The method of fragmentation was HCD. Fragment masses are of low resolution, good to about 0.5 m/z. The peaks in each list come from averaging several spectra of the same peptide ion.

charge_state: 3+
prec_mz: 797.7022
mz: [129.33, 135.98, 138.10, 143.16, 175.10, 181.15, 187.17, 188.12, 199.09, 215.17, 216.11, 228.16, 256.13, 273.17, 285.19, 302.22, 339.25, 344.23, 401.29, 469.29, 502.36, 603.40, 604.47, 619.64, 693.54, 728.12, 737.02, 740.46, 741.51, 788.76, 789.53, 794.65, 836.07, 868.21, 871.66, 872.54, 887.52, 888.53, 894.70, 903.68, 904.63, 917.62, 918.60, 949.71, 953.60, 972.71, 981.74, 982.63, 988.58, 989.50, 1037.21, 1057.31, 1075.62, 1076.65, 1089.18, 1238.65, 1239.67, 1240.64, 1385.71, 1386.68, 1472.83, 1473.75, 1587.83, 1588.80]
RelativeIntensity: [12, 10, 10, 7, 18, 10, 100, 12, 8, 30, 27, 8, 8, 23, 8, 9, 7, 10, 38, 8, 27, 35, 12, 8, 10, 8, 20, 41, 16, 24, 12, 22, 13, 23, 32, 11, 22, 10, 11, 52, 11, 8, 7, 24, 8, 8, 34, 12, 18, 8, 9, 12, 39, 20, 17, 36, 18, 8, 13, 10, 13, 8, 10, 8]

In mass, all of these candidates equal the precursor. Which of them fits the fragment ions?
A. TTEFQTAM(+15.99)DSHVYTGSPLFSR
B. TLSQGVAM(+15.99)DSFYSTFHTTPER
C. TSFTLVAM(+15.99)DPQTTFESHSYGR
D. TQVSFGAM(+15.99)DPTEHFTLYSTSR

Chosen: B (TLSQGVAM(+15.99)DSFYSTFHTTPER).

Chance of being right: 99%
Peak annotations: 175.10: y1 | 187.17: a2 | 215.17: b2 | 285.19: b3-NH3 | 302.22: b3 | 401.29: y3 | 469.29: b5-H2O | 502.36: y4 | 603.40: y5 | 604.47: y5 isotope | 693.54: y11^2 or b13-H2O^2 | 728.12: y12-H2O^2 | 737.02: y12^2 | 740.46: y6 | 741.51: y6 isotope | 794.65: y13^2 | 868.21: y14^2 | 887.52: y7 | 888.53: y7 isotope | 894.70: y15-H2O^2 or b16^2 | 903.68: y15^2 | 972.71: y17-H2O^2 | 981.74: y17^2 | 988.58: y8 | 1075.62: y9 | 1076.65: y9 isotope | 1089.18: y19^2 | 1238.65: y10 | 1239.67: y10 isotope | 1385.71: y11 | 1386.68: y11 isotope | 1472.83: y12 | 1473.75: y12 isotope | 1587.83: y13 | 1588.80: y13 isotope